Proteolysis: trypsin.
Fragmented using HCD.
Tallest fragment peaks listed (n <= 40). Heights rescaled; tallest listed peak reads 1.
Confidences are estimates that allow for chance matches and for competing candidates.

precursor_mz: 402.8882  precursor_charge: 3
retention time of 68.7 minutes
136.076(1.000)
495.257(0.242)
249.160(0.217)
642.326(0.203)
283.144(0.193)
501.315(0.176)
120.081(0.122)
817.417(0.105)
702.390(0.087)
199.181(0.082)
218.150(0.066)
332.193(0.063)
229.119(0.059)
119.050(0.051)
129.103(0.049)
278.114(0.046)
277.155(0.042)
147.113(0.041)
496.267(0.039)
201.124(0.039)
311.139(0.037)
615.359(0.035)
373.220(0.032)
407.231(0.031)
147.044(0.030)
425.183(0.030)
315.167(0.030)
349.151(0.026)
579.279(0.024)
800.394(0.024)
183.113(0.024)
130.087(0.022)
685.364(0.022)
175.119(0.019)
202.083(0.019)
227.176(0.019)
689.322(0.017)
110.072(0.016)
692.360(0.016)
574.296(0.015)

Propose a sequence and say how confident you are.
YLLDSNPTRK - 99%

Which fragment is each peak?
mz,ion
147.11,y1+
501.32,y4+
615.36,y5+
702.39,y6+
817.42,y7+
277.16,b2+
129.10,y1-H2O+
130.09,y1-NH3+
685.36,y6-NH3+
800.39,y7-NH3+
689.32,b6-NH3+
249.16,a2+
199.18,int. LL-CO
201.12,int. LD-CO
202.08,int. SN
227.18,int. LL
229.12,int. LD
136.08,immonium Y

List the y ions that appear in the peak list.
y1, y4, y5, y6 and y7.

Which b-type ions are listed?
b2.

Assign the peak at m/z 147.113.
The m/z 147.113 peak is y1+, meaning the last residue (K), charge 1+.